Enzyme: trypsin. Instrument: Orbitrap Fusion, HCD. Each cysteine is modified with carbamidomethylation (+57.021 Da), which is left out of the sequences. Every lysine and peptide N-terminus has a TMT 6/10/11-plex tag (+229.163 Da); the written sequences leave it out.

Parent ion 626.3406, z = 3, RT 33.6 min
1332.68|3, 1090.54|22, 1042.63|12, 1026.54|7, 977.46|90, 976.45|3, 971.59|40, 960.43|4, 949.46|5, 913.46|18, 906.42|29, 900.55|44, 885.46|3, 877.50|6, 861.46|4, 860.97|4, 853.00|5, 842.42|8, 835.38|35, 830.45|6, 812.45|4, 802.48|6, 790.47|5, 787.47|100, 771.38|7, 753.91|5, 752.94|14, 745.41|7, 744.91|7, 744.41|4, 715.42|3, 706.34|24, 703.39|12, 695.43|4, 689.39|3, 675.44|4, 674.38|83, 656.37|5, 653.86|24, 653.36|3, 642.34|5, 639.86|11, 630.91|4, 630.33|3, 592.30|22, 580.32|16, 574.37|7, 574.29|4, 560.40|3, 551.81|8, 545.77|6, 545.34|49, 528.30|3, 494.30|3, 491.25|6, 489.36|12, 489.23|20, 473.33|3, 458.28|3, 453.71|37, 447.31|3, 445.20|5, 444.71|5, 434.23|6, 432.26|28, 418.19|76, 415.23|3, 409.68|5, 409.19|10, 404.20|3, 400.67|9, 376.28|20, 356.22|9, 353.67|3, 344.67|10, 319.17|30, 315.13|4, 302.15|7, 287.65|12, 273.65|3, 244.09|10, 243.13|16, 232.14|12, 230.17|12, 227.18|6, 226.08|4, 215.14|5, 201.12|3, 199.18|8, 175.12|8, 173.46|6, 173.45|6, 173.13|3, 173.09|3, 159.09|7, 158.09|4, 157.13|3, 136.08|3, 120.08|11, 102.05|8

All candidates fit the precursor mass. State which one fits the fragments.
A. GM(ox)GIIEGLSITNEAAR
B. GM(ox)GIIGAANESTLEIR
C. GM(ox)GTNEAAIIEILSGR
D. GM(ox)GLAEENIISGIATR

C
Matched b and y ions: 3 for A, 3 for B, 19 for C and 3 for D.

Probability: 0.99
Assignments:
ion	m/z
imm E	102.05
y1-NH3	158.09
internal LS-CO	173.13
y1	175.12
internal II-CO	199.18
internal LS	201.12
internal IE-CO	215.14
internal NE-H2O	226.08
internal II	227.18
cleaved tag	230.17
y2	232.14
internal IE	243.13
internal NE	244.09
y3-NH3	302.15
internal NEA	315.13
y3	319.17
internal IIE	356.22
y4-NH3	415.23
y4	432.26
b2	434.23
b3	491.25
b4-CH4SO	528.30
y5	545.34
b4-H2O	574.29
b4	592.30
b5-CH4SO	642.34
y6-H2O	656.37
y6	674.38
b5	706.34
b6-CH4SO	771.38
y7	787.47
b6	835.38
b7-CH4SO	842.42
y8	900.55
b7	906.42
b8-CH4SO	913.46
a8	949.46
b8-NH3	960.43
y9	971.59
b8	977.46
b9-CH4SO	1026.54
y10	1042.63
b9	1090.54
b11	1332.68